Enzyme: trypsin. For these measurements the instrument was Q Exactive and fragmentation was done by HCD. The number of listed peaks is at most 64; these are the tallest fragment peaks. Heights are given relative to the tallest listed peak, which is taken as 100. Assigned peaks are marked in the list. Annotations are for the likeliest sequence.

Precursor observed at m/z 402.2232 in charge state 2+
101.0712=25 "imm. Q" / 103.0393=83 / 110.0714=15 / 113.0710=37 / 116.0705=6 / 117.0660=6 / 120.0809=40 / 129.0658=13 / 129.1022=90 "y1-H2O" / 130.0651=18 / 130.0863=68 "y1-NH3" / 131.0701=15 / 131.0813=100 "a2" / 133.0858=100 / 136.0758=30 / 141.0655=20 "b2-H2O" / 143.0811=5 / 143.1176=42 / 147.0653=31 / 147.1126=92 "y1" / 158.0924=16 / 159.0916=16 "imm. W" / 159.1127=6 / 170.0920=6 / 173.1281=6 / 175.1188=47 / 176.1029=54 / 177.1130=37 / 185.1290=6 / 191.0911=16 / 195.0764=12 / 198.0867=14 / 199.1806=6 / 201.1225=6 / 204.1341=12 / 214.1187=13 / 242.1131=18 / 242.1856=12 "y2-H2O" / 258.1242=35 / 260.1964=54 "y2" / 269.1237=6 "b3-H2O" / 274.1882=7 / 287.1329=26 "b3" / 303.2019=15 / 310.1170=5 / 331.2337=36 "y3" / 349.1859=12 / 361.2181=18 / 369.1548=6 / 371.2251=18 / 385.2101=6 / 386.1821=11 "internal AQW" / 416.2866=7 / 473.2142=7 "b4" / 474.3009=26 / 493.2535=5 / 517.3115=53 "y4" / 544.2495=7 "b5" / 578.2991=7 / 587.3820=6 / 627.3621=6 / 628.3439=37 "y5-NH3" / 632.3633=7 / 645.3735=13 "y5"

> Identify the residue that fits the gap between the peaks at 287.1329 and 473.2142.
The separation is 186.0813, consistent with tryptophan (W) at residue mass 186.0793.

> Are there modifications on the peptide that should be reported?
No modifications to list.

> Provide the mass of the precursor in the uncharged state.
First m/z − 1.00728, then × 2: 802.432 Da.

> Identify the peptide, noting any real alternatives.
SAQWAIK
Estimated confidence: high, 99%